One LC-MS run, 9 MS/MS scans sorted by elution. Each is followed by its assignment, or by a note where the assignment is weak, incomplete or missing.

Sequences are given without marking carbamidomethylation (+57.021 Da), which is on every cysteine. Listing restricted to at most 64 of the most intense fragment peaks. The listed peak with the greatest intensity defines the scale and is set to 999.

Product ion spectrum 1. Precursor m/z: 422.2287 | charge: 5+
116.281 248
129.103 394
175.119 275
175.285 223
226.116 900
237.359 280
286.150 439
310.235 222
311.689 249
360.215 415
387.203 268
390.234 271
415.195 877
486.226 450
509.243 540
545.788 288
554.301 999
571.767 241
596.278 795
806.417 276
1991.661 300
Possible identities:
  REEAPSLRPAPPPISGGGYR [strong, 90%]
Precursor mass error: +4.8 ppm
Assigned peaks:
175.119	y1
509.243	y5
596.278	y6
806.417	y8
286.150	b2
415.195	b3
486.226	b4
554.301	b10++
545.788	b10-NH3++
387.203	a3

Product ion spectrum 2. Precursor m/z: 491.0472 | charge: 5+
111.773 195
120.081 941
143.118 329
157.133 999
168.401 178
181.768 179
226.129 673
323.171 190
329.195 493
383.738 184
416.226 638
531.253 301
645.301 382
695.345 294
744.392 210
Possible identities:
  ALGISPFHEHAEVVFTANDSGPR [weak, 60%]
  anything else [weak, 40%]
Assigned peaks:
329.195	y3
416.226	y4
531.253	y5
645.301	y6
744.392	b14++
157.133	a2
120.081	immonium F

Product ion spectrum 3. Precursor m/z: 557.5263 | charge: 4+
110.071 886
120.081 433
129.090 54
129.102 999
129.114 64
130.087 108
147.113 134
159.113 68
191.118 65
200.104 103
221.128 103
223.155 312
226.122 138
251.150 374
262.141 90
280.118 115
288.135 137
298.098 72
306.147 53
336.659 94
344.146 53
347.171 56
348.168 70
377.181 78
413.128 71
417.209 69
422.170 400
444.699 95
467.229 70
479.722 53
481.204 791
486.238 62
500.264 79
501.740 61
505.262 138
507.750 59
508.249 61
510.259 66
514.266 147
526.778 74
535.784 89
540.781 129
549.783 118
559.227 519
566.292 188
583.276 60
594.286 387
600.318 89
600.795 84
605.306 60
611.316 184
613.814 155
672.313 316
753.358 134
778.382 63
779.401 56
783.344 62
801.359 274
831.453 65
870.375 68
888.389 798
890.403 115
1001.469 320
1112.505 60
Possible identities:
  HLDDLKGTFAQLSELHCDK [very strong, 99%]
Precursor mass error: +1.0 ppm
Assigned peaks:
147.113	y1
262.141	y2
422.170	y3
559.227	y4
280.118	y4++
672.313	y5
336.659	y5++
801.359	y6
888.389	y7
444.699	y7++
1001.469	y8
377.181	y9+++
600.795	y10++
753.358	y13++
251.150	b2
481.204	b4
594.286	b5
779.401	b7
514.266	b9++
549.783	b10++
613.814	b11++
778.382	b14++
129.102	y1-H2O
130.087	y1-NH3
783.344	y6-H2O
870.375	y7-H2O
1112.505	y9-NH3
348.168	b3-H2O
505.262	b9-H2O++
540.781	b10-H2O++
605.306	b11-NH3++
223.155	a2
566.292	a5
200.104	int. AQ
288.135	int. GTF-H2O
298.098	int. HC
306.147	int. GTF
344.146	int. LDD
347.171	int. FAQ
110.071	immonium H
120.081	immonium F

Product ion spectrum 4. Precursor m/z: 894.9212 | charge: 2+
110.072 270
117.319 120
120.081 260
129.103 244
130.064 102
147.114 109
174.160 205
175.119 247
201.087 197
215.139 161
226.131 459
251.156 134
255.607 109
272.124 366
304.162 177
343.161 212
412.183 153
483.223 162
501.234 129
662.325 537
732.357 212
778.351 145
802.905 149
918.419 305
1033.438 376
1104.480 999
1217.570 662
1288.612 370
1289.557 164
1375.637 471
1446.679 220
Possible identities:
  AEAAASALADADADLEER [very strong, 99%]
Precursor mass error: +5.9 ppm
Assigned peaks:
175.119	y1
304.162	y2
732.357	y6
918.419	y8
1033.438	y9
1104.480	y10
1217.570	y11
1288.612	y12
1375.637	y13
1446.679	y14
201.087	b2
272.124	b3
343.161	b4
501.234	b6
483.223	b6-H2O

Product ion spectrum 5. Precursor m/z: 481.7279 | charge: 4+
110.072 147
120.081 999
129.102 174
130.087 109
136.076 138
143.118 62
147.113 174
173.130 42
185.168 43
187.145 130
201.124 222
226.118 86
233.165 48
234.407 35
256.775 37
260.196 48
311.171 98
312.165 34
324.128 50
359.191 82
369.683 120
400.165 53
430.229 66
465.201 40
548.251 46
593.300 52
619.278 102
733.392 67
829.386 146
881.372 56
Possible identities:
  FERDAFDTLFDHAPDK [strong, 90%]
Precursor mass error: +1.4 ppm
Assigned peaks:
147.113	y1
359.191	y3
430.229	y4
829.386	y7
548.251	b4
619.278	b5
881.372	b7
129.102	y1-H2O
130.087	y1-NH3
324.128	int. DHA
110.072	immonium H
120.081	immonium F

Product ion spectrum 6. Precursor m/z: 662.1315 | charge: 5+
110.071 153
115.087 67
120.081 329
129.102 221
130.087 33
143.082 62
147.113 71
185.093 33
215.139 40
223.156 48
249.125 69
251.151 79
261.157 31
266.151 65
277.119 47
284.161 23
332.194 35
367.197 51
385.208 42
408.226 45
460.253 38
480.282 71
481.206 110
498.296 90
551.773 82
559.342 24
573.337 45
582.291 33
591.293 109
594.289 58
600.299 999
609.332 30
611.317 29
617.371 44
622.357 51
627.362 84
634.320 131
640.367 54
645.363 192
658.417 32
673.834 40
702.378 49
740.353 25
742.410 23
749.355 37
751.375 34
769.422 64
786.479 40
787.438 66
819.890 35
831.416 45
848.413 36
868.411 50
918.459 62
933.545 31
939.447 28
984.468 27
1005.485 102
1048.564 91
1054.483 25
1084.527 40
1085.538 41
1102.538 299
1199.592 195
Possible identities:
  HLDDLKGTFAQLSELHCDKLHVDPENFK [strong, 90%]
Precursor mass error: +2.2 ppm
Assigned peaks:
147.113	y1
408.226	y3
634.320	y5
749.355	y6
848.413	y7
819.890	y13++
984.468	y16++
251.151	b2
481.206	b4
594.289	b5
129.102	y1-H2O
130.087	y1-NH3
223.156	a2
110.071	immonium H
120.081	immonium F
Further peaks fit a co-eluting peptide: AAPSVTLFPPSSEELQANK, charge 3, m/z 662.68; its peaks: b2 143.082, y2 261.157, y3 332.194, y4 460.253, y5 573.337, b7 640.367, y6 702.378, b8 787.438, y7 831.416, y8 918.459, y9 1005.485, y10 1102.538, y11 1199.592

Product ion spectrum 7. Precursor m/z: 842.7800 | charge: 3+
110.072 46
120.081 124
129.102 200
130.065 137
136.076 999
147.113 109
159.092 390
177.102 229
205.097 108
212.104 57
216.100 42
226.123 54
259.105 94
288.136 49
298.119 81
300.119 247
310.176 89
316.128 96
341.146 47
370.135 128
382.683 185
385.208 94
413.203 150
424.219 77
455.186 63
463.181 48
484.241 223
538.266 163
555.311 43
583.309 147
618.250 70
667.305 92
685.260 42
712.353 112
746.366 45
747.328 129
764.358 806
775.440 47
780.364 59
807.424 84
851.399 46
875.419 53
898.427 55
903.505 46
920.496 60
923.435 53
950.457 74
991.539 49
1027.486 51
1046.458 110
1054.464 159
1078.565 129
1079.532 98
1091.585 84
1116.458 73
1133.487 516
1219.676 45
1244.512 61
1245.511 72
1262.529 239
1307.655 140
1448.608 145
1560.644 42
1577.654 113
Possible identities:
  RIQTYLQSTKPIIDLYEEMGK [strong, 90%]
Precursor mass error: -0.7 ppm
Assigned peaks:
147.113	y1
1307.655	y11
775.440	b6
903.505	b7
1091.585	b9
1219.676	b10
129.102	y1-H2O
851.399	y7-H2O
136.076	immonium Y

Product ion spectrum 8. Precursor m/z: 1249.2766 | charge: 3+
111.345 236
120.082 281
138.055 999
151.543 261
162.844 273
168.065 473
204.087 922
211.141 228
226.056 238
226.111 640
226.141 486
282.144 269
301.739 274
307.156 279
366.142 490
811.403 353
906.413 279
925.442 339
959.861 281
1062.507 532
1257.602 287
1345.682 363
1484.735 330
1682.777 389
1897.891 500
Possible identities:
  VADEAEKYNLVLGAFVEGSAGDSLTFHNNQSFSTK [weak, 60%]
  anything else [weak, 40%]
Assigned peaks:
811.403	y7
925.442	y8
1062.507	y9
1682.777	y15
1897.891	y18
1257.602	y24++
906.413	b8
1345.682	b12
120.082	immonium F

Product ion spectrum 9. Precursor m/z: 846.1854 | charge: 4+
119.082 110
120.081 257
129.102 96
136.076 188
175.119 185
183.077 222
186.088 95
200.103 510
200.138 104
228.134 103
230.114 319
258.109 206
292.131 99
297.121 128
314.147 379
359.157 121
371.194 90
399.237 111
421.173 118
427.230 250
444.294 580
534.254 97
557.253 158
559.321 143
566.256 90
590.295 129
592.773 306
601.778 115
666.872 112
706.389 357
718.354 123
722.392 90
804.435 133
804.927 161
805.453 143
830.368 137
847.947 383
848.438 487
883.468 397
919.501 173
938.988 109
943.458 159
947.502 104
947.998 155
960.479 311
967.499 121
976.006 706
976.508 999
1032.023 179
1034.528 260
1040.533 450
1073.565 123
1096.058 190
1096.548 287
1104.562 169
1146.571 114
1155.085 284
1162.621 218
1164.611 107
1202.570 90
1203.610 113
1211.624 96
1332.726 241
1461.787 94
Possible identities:
  AQNLYQELLTQEGQASFQGLKDNVFDGLVR [very strong, 99%]
Precursor mass error: +3.7 ppm
Assigned peaks:
175.119	y1
444.294	y4
559.321	y5
706.389	y6
805.453	y7
919.501	y8
1034.528	y9
1162.621	y10
1332.726	y12
666.872	y12++
804.435	y14++
847.947	y15++
883.468	y16++
947.502	y17++
976.006	y18++
1040.533	y19++
1104.562	y20++
1155.085	y21++
1211.624	y22++
200.103	b2
314.147	b3
427.230	b4
590.295	b5
718.354	b6
960.479	b8
1073.565	b9
722.392	y13-NH3++
938.988	y17-NH3++
967.499	y18-NH3++
1032.023	y19-NH3++
1146.571	y21-NH3++
183.077	b2-NH3
297.121	b3-NH3
830.368	b7-NH3
943.458	b8-NH3
399.237	a4
186.088	int. GQ
200.138	int. NL-CO
228.134	int. NL
230.114	int. TQ
258.109	int. QE
292.131	int. YQ
359.157	int. TQE
371.194	int. QEL
421.173	int. YQE
534.254	int. LYQE
120.081	immonium F
136.076	immonium Y
947.998	y17++ M+1
976.508	y18++ M+1

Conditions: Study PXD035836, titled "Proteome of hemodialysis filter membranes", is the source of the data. The sample is from Homo sapiens. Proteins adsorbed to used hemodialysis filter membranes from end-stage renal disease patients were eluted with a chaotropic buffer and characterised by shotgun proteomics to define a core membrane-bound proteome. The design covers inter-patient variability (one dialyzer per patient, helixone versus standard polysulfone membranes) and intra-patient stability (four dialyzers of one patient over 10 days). Sample conditions: material: hemodialysis membrane eluate; clinical group: end stage renal disease; treatment: hemodialysis; extract: chaotropic buffer elution; time: day 5; method: Orbitrap Exploris 480 with FAIMS. The protease used was trypsin. Fragmentation mode: HCD.